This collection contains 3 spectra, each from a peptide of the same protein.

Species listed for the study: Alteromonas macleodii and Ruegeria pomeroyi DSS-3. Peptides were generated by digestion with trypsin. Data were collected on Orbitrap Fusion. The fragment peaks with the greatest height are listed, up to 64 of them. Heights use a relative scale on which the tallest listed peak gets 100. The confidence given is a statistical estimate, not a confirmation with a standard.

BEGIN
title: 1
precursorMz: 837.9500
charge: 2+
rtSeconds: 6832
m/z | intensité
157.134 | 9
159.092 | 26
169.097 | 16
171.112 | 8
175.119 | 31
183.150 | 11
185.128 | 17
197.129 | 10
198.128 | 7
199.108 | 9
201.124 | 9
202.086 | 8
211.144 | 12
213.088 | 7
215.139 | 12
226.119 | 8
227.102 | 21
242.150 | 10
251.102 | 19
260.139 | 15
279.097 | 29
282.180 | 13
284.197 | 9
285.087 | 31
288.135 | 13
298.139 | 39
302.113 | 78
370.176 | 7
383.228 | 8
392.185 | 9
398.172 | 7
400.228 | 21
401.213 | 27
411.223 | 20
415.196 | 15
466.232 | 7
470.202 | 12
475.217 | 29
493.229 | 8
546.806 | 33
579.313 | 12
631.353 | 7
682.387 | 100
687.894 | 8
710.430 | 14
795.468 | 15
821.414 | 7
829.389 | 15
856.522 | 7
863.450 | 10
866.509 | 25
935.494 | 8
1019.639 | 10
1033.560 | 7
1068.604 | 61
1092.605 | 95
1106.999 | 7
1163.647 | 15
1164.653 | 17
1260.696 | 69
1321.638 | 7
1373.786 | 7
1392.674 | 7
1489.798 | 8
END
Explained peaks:
  175.119 y1
  401.213 y3
  682.387 y6
  795.468 y7
  866.509 y8
  1092.605 y10
  546.806 y10^2+
  1163.647 y11
  1260.696 y12
  1373.786 y13
  302.113 b2
  415.196 b3
  157.134 int AL-28
  169.097 int PA
  183.150 int LP-28
  185.128 int AL
  199.108 int PE-28
  211.144 int LP
  227.102 int PE
  282.180 int LPA
  298.139 int APE
  411.223 int PEAL
  466.232 int PAPEA
  579.313 int PAPEAL
  159.092 Imm-W
  1164.653 y11 13C
Likeliest peptide: WDLPAPEALPALPER
Probability: 90%
Also possible: nothing close

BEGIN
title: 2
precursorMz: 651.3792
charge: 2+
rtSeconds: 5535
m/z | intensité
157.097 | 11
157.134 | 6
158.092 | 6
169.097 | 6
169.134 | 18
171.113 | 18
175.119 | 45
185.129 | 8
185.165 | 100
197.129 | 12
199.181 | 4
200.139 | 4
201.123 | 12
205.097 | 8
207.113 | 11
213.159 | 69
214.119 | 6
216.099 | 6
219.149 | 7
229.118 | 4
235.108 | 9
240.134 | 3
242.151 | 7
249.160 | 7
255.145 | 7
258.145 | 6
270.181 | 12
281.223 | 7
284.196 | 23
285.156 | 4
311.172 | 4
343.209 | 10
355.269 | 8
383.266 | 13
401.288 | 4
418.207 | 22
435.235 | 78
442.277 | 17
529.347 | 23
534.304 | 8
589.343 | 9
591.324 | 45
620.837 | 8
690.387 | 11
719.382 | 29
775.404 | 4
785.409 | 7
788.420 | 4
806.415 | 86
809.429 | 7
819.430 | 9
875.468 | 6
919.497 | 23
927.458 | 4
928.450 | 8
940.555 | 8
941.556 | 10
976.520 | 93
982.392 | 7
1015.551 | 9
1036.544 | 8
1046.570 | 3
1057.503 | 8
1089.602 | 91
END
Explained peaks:
  175.119 y1
  435.235 y3
  534.304 y4
  591.324 y5
  719.382 y6
  806.415 y7
  919.497 y8
  976.520 y9
  1089.602 y10
  213.159 b2
  383.266 b4
  158.092 y1-17
  418.207 y3-17
  185.165 a2
  355.269 a4
  157.097 int GV
  169.134 int VP-28
  171.113 int LG
  197.129 int VP
  201.123 int LS
  216.099 int SQ
  240.134 int GLS-18
  258.145 int GLS
  270.181 int VLG
  284.196 int LGL
  285.156 int QGV
Likeliest peptide: LVLGLSQGVPYR
Probability: 99%
Also possible: nothing close

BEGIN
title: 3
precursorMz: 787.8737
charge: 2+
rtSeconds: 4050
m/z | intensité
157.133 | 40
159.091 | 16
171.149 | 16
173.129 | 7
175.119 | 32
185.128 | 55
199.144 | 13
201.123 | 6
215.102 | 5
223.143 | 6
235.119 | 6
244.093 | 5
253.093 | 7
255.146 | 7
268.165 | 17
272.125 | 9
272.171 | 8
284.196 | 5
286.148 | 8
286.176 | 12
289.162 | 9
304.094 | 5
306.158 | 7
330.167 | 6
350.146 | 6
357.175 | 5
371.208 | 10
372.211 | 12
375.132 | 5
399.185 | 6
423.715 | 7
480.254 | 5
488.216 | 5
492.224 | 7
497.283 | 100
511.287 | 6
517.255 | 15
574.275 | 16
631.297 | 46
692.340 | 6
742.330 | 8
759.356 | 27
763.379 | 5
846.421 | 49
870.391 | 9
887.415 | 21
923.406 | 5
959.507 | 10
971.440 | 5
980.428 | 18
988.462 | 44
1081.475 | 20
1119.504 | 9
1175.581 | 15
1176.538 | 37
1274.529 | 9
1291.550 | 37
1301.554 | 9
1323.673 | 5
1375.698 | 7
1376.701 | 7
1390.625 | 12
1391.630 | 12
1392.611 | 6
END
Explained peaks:
  175.119 y1
  289.162 y2
  517.255 y4
  574.275 y5
  631.297 y6
  759.356 y7
  887.415 y8
  988.462 y9
  1119.504 y10
  1291.550 y12
  1390.625 y13
  185.128 b2
  284.196 b3
  742.330 y7-17
  870.391 y8-17
  971.440 y9-17
  1274.529 y12-17
  157.133 a2
  215.102 int VD
  272.125 int VDG
  304.094 int DGM
  1391.630 y13 13C
Likeliest peptide: ALVDGMTQQGGPMNR
Probability: 99%
Also possible: nothing close
Probable co-eluting peptide: AAMGYTGC[Carbamidomethyl]ATVGEMR, 2+, precursor 787.84. Ions: y2 306.158, y4 492.224, y6 692.340, y7 763.379, y8 923.406, y9 980.428, y10 1081.475, y12 1301.554

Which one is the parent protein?
N-acetylmuramoyl-L-alanine amidase (SPO2588, Q5LQA5, Ruegeria pomeroyi).

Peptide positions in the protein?
LVLGLSQGVPYR (45-56), WDLPAPEALPALPER (154-168), ALVDGMTQQGGPMNR (323-337).

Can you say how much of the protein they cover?
The covered part amounts to 42 of 405 residues (10%).